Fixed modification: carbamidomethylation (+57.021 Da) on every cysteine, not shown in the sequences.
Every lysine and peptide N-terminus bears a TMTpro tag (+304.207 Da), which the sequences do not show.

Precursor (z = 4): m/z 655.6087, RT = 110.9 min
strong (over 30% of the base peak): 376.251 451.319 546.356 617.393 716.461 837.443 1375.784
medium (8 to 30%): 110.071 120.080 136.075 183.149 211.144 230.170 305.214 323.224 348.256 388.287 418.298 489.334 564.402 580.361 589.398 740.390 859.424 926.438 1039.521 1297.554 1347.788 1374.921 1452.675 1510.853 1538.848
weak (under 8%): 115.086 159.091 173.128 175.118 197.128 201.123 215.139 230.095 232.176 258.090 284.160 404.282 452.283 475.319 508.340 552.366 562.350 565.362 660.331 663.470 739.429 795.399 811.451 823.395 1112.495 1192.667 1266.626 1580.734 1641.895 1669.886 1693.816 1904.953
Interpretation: AIGAVPLIQGEYMIPCEK with a sodium ion in place of a proton (+21.982 Da); the site is not settled
Match confidence: 90%
Could also be: none found
Precursor neutral mass: 2618.406 Da
Fragment matches:
451.319: y1
580.361: y2
740.390: y3
837.443: y4
1452.675: y9
1580.734: y10
1693.816: y11
376.251: b1
489.334: b2
546.356: b3
617.393: b4
716.461: b5
1375.784: b11
1538.848: b12
1669.886: b13
562.350: y2-18
348.256: a1
589.398: a4
1347.788: a11
1510.853: a12
1641.895: a13
183.149: internal PL-28
197.128: internal VP
211.144: internal PL
230.095: internal PC-28
258.090: internal PC
452.283: internal PLIQ
660.331: internal PLIQGE[+21.9819]
136.075: imm Y
305.214: intact tag

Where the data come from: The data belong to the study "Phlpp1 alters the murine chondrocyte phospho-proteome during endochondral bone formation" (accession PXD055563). The sample was taken from Mus musculus. Recorded for this sample: material: chondrocytes; extract: total protein (unenriched); fraction: 12. The protease here was trypsin. MS instrument: Orbitrap Fusion Lumos.